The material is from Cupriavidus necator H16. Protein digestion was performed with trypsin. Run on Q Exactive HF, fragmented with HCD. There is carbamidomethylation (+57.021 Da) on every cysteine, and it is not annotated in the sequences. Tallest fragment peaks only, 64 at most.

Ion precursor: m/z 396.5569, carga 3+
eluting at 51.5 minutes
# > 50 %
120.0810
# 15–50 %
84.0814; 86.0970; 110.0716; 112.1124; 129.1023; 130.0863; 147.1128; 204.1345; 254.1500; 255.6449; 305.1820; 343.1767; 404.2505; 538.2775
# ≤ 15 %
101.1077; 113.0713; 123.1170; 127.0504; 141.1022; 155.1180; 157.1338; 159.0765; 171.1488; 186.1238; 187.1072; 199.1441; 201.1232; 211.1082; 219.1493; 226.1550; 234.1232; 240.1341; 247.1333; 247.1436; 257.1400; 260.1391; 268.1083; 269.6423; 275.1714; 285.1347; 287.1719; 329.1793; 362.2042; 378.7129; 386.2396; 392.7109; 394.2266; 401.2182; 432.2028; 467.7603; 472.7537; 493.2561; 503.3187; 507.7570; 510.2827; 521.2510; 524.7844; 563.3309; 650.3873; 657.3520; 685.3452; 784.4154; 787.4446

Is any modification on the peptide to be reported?
Yes, specifically an acetaldehyde adduct on the N-terminus.

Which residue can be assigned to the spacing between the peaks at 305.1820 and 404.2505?
The residue matching the gap of 99.0685 is valine (V), residue mass 99.0684.

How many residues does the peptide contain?
The peptide is 10 residues long.

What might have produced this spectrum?
[Delta:H(2)C(2)]-INFHFVVTGK
Estimated confidence: probable, 90%

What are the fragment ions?
147.1128 is y1 | 204.1345 is y2 | 305.1820 is y3 | 404.2505 is y4 | 503.3187 is y5 | 650.3873 is y6 | 787.4446 is y7 | 394.2266 is y7++ | 467.7603 is y8++ | 524.7844 is y9++ | 254.1500 is b2 | 401.2182 is b3 | 538.2775 is b4 | 269.6423 is b4++ | 685.3452 is b5 | 343.1767 is b5++ | 784.4154 is b6 | 392.7109 is b6++ | 129.1023 is y1-H2O | 130.0863 is y1-NH3 | 186.1238 is y2-H2O | 187.1072 is y2-NH3 | 287.1719 is y3-H2O | 386.2396 is y4-H2O | 521.2510 is b4-NH3 | 112.1124 is a1 | 226.1550 is a2 | 510.2827 is a4 | 657.3520 is a5 | 159.0765 is TG internal | 171.1488 is VV-CO internal | 199.1441 is VV internal | 201.1232 is VT internal | 219.1493 is FV-CO internal | 247.1436 is FV internal | 257.1400 is FH-CO internal | 285.1347 is FH internal | 432.2028 is FHF internal | 84.0814 is immonium K-NH3 | 86.0970 is immonium L/I | 101.1077 is immonium K | 110.0716 is immonium H | 120.0810 is immonium F

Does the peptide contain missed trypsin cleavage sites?
None were missed.